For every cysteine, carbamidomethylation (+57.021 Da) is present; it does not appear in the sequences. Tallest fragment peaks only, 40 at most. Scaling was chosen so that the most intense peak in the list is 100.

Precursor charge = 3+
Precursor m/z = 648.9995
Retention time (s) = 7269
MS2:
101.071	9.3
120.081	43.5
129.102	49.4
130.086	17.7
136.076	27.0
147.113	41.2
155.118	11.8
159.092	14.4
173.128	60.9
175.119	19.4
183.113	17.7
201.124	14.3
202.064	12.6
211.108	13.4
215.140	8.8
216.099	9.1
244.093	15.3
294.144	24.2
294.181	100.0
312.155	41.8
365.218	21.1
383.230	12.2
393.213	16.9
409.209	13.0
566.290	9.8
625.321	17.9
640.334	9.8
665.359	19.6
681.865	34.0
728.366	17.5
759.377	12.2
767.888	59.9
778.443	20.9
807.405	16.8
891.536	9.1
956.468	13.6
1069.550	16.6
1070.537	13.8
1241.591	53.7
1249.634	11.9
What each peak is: 294.18: y2+, 173.13: int(VT-CO), 767.89: y14++, 129.10: y1-H2O+, 120.08: F immonium, 312.16: b3+, 147.11: y1+, 681.87: y12++, 294.14: b3-H2O+, 625.32: y11++, 130.09: y1-NH3+, 183.11: a2+, 393.21: b4-H2O+, 807.41: y7+, 201.12: int(VT), 211.11: b2+, 409.21: y3+, 759.38: y14-NH3++, 1249.63: y11+, 101.07: Q immonium, 216.10: int(NT)
ID: [Gln->pyro-Glu]-QVTVGDINTARPGMLDFK (99%)
Modified residues: cyclisation to pyroglutamate on the N-terminus | Elemental formula: C85H137N23O27S | Precursor error: -0.4 ppm | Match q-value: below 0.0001 | From protein: ACB domain-containing protein (DPMN_064346, A0A9D4CDN6) | Position in protein: 33-50 | Order taken from the database: Q1-V2, G5-D6, N8-R11, P12-L15

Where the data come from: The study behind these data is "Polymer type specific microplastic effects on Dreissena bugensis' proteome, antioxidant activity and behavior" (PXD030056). The analysed material came from Dreissena rostriformis bugensis. Experimental condition: material: digestive gland. The proteins had been digested by trypsin. Data acquired on Q Exactive HF-X.